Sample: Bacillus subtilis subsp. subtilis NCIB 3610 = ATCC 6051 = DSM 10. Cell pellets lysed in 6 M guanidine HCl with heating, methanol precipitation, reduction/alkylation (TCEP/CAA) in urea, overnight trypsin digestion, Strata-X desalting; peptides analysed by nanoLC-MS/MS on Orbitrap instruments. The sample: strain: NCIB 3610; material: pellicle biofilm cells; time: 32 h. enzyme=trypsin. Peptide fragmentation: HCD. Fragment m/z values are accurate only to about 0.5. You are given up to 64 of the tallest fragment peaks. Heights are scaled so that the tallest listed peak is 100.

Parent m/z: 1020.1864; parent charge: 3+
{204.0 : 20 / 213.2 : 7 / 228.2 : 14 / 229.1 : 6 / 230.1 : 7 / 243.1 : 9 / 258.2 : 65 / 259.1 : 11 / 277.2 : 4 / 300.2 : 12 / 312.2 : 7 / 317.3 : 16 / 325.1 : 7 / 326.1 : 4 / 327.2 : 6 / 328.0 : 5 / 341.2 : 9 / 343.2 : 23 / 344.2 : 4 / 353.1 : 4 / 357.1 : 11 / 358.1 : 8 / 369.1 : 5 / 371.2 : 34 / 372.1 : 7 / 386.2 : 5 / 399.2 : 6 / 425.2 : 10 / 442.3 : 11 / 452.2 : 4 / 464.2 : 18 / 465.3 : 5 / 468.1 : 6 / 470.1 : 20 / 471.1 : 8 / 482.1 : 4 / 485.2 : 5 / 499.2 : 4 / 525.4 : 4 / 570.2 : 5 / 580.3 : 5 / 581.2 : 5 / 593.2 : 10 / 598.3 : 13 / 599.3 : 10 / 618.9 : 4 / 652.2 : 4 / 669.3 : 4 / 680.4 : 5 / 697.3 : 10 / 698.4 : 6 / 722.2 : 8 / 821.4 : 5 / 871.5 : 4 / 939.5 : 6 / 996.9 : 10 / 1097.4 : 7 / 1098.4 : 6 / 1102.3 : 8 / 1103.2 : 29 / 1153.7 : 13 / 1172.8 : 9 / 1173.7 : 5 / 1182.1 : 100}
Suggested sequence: AGEIVQVGTPDDILRNPADEFVEEFIGK, almost certain, 99%
Chemical formula: C136H212N34O46 | Theoretical neutral mass: 3057.5295 Da | Explained intensity: 49% | Backbone bonds with an ion: 13 of 27 | Species: Bacillus subtilis | Neutral mass: 3057.537 Da
Matched peaks: {"204.0": "y2", "230.1": "a3", "258.2": "b3", "300.2": "y3-NH3", "317.3": "y3", "343.2": "a4", "353.1": "b4-H2O", "371.2": "b4", "372.1": "b4 13C", "442.3": "a5", "452.2": "b5-H2O", "464.2": "y4", "465.3": "y4 13C", "470.1": "b5", "471.1": "b5 13C", "580.3": "b6-H2O", "593.2": "y5", "598.3": "b6", "669.3": "a7", "680.4": "b7-NH3", "697.3": "b7", "698.4": "b7 13C", "722.2": "y6", "821.4": "y7", "996.9": "y17 2+", "1097.4": "y9", "1098.4": "y9 13C"}